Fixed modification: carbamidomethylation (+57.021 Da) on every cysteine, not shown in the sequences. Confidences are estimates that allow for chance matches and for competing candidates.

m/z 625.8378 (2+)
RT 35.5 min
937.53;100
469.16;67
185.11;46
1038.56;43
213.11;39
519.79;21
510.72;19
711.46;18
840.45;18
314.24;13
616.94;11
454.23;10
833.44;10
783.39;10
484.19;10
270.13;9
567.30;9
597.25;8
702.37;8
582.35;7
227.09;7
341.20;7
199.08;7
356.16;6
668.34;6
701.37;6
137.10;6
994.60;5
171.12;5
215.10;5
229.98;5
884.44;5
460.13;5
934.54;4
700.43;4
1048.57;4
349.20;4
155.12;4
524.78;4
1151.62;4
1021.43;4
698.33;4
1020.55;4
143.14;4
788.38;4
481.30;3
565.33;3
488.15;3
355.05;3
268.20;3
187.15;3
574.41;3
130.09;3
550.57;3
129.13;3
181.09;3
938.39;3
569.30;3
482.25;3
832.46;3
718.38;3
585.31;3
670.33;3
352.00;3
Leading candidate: VLTPEEQLADK(+8.01), very high, 99%
Modified residues: a heavy SILAC label on K11 | Molecular formula: C48[13C]6H91N11[15N]2O20 | Calculated monoisotopic mass: 1249.6645 Da | Precursor mass error: -2.8 ppm | Bonds covered: 10 of 10 | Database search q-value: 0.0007 | Taxon: Homo sapiens | Neutral mass: 1249.661 Da | Order not fixed by the main ion series: none
Fragment assignments:
m/z 137.10: y1-H2O
m/z 155.12: y1
m/z 185.11: a2
m/z 213.11: b2
m/z 270.13: y2
m/z 314.24: b3
m/z 341.20: y3
m/z 356.16: y6++
m/z 454.23: y4
m/z 469.16: y8++
m/z 510.72: y9-H2O++
m/z 519.79: y9++
m/z 565.33: y5-NH3
m/z 567.30: y10-H2O++
m/z 582.35: y5
m/z 616.94: prec-H2O++
m/z 711.46: y6
m/z 840.45: y7
m/z 937.53: y8
m/z 938.39: y8 M+1
m/z 1020.55: y9-H2O
m/z 1021.43: y9-NH3
m/z 1038.56: y9
m/z 1151.62: y10

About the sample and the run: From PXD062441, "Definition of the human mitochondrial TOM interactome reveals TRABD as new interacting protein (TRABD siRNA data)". The sample was obtained from Homo sapiens. Recorded for this sample: strain: HEK293 Flp-In T-REx; material: whole cell lysate; medium: SILAC DMEM high glucose with 10% dialyzed FBS; time: 72 h after siRNA transfection; silac mix: TRABD siRNA versus non-targeting siRNA. The protease here was trypsin. Spectra were recorded on Orbitrap Ascend using HCD fragmentation. Fragment masses are of low resolution, good to about 0.5 m/z.